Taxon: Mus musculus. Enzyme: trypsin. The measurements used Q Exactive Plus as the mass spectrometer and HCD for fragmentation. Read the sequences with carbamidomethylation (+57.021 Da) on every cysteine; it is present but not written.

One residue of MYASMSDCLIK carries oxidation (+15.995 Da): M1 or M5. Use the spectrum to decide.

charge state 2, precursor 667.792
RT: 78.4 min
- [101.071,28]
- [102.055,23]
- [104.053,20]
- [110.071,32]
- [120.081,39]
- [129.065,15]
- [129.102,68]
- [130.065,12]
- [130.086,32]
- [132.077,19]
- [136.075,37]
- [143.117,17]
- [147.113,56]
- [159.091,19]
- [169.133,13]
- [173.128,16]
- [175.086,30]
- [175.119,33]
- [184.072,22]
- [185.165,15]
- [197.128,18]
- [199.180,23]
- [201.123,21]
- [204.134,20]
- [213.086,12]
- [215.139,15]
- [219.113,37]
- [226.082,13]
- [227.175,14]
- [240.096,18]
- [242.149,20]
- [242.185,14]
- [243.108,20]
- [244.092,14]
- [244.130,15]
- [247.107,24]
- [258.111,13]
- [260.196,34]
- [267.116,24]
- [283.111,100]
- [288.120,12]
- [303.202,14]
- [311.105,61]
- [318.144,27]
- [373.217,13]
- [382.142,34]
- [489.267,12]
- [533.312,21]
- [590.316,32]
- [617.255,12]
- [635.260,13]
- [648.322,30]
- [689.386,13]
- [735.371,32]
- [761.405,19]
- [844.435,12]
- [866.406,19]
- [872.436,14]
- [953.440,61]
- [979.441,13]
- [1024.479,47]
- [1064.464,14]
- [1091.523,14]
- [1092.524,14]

The ions b2 at 311.105, y8 at 953.440 and y9 at 1024.479 fit M1 and not M5. The modification sits at M1, so the peptide is M[Oxidation]YASMSDCLIK.

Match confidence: 0.99
What each peak is:
283.111: a2
129.102: y1-H2O
953.440: y8
311.105: b2
147.113: y1
1024.479: y9
136.075: imm. Y
260.196: y2
382.142: b3
130.086: y1-NH3
735.371: y6
318.144: b3-CH4SO
247.107: b2-CH4SO
533.312: y4
104.053: imm. M
866.406: y7
242.185: y2-H2O